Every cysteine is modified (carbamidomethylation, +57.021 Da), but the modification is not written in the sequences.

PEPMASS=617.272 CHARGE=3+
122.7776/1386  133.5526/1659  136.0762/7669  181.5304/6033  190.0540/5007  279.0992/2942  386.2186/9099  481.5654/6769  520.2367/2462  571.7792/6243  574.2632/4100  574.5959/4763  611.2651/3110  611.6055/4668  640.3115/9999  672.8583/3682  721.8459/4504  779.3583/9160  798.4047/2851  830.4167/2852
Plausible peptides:
1. [+42.0106]-SYDYHQNWGRDGGPR, probability 90%
PTMs: acetylation on the N-terminus
Formula: C80H108N26O26
Intensity explained: 71%
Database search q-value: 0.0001
Taxon: Homo sapiens
Stretches of unproven order: Q6-D11, G12-R15
Assignments: 136.0762: imm. Y, 279.0992: YD internal, 386.2186: y4+, 481.5654: y12+++, 571.7792: y10++, 574.2632: y14+++, 574.5959: y14+++ isotope, 611.6055: precursor-NH3+++, 640.3115: y11++, 721.8459: y12++, 779.3583: y13++

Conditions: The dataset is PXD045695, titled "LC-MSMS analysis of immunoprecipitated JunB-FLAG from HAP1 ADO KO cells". Origin (species): Homo sapiens. The study asks whether N-terminal cysteine proteins are acetylated by NatA or oxidised by the oxygen-sensing enzyme ADO. Here, FLAG-tagged JunB was immunoprecipitated from ADO knockout HAP1 cells treated with control siRNA or siRNA against NAA10 or NAA20, with two biological replicates each. The JunB N-terminal acetylation status was then determined by LC-MS/MS. Enzyme: trypsin. Mass spectrometer Orbitrap Eclipse, fragmentation HCD.